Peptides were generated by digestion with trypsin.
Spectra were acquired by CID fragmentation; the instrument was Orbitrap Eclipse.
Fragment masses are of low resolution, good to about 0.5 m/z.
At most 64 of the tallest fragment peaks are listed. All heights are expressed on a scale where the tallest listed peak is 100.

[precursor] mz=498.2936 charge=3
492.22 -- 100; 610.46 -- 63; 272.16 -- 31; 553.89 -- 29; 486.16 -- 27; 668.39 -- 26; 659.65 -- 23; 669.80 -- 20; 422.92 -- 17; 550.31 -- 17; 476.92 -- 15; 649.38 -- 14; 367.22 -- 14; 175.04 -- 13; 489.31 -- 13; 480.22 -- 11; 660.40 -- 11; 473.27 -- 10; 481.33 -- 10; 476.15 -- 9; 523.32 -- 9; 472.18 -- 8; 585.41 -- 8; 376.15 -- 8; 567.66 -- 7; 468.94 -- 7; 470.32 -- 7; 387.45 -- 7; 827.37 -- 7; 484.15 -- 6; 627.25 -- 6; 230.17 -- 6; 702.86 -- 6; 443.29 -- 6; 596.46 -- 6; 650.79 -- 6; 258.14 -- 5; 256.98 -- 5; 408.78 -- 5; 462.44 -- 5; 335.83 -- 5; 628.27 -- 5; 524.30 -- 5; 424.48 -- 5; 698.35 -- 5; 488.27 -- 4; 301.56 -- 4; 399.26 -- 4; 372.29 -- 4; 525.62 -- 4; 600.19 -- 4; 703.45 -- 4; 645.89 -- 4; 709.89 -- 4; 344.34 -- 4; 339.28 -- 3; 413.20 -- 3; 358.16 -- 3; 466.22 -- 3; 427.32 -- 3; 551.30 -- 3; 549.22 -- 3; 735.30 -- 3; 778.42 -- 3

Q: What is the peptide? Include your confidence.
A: [TMT6plex]-ERSLEVYLVR (confident)

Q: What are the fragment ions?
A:
175.04	y1
422.92	b5²⁺
472.18	b6²⁺
492.22	prec-H2O³⁺
550.31	y4
551.30	y4 isotope
553.89	b7²⁺
585.41	b3-NH3
610.46	b8²⁺
649.38	y5
778.42	y6

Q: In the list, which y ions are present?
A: y1, y4, y5 and y6.